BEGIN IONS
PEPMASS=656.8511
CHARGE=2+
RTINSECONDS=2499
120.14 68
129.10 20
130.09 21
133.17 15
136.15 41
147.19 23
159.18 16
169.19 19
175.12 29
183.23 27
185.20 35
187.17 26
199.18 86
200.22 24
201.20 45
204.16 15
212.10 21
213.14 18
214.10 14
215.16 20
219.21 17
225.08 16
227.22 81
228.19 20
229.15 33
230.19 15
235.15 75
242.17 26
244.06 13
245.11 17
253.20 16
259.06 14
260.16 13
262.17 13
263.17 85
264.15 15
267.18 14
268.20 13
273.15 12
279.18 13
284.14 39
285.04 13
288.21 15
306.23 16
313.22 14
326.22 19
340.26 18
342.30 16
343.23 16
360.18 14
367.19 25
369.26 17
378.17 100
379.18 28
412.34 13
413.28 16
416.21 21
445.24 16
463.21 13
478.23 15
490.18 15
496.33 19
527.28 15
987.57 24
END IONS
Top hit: ILVFGGMVEYGK (0.99)
Mods: none; Calculated monoisotopic mass: 1311.6897 Da; Precursor mass error: -1.6 ppm; Matched intensity: 30%; Backbone bonds with an ion: 6 of 11; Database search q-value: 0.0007; Protein's organism: Apis mellifera; Order taken from the database: F4-V8
Assignments: {"y1": 147.19, "y2": 204.16, "y3": 367.19, "y4": 496.33, "y9": 987.57, "b2": 227.22, "b3": 326.22, "y1-H2O": 129.10, "y1-NH3": 130.09, "y2-NH3": 187.17, "y4-H2O": 478.23, "a2": 199.18, "imm F": 120.14, "imm Y": 136.15}

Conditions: Source species: Apis mellifera. Conditions of this sample: material: hemocytes; extract: cell-surface tryptic shaving peptides. The digestion used trypsin. How were the spectra acquired? On Orbitrap Exploris 240, using HCD. Fragment m/z values are accurate only to about 0.5.